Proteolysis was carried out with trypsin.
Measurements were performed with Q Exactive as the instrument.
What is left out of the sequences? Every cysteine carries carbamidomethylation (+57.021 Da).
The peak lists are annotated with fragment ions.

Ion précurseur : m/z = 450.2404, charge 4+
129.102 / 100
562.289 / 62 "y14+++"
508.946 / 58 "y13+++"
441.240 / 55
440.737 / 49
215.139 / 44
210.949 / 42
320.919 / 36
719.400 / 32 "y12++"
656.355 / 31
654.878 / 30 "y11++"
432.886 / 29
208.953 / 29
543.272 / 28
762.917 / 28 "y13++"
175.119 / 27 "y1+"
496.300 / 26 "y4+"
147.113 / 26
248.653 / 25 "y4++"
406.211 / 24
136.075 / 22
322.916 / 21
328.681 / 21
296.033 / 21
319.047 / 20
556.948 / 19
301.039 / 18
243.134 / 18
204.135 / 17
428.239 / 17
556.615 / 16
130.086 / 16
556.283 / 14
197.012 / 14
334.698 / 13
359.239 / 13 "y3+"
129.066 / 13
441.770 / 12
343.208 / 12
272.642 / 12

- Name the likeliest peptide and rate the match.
  ICSEEERAKAKHLAR (prob. 0.99)

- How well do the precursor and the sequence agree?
  The error is +0.5 ppm relative to the theoretical m/z of 450.2402.

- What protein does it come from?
  MICOS complex subunit MIC19 (CHCHD3, Q9NX63, Homo sapiens), residues 111 to 125.